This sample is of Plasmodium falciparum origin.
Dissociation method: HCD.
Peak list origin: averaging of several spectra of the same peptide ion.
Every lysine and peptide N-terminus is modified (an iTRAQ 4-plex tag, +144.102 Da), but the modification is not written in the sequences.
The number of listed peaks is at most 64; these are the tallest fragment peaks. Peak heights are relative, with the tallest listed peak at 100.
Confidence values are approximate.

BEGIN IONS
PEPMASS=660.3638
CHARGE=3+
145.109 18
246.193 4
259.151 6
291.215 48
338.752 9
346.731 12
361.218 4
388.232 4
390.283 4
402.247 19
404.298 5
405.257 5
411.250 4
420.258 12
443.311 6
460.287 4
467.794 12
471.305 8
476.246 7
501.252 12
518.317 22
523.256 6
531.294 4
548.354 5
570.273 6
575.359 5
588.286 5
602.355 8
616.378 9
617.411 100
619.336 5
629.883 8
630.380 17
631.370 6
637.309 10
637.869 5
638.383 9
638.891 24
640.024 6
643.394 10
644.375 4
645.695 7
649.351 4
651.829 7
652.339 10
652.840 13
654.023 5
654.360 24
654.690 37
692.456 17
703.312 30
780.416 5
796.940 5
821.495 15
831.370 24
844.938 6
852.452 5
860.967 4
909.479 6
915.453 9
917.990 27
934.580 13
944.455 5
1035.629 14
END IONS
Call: NQNSDQITLEKEK (confidence 99%)
Monoisotopic mass: 1978.0697 Da
Share of listed intensity explained: 58%
Residues whose order the peaks leave open: none
Fragment assignments:
whole tag: 145.109
b1: 259.151
y1: 291.215
y3++: 346.731
y2-H2O: 402.247
y4++: 411.250
y2: 420.258
y5++: 467.794
b3: 501.252
y6++: 518.317
internal-EKE: 531.294
b4-H2O: 570.273
b4: 588.286
internal-TLEK: 616.378
y8-H2O++: 629.883
y8-NH3++: 630.380
y8++: 638.891
internal-LEKE: 644.375
prec-H2O+++: 654.360
prec-NH3+++: 654.690
y3: 692.456
b5: 703.312
b11++: 780.416
y11++: 796.940
y4: 821.495
b6: 831.370
b12++: 844.938
y12-NH3++: 852.452
y12++: 860.967
y5: 934.580
b7: 944.455
y6: 1035.629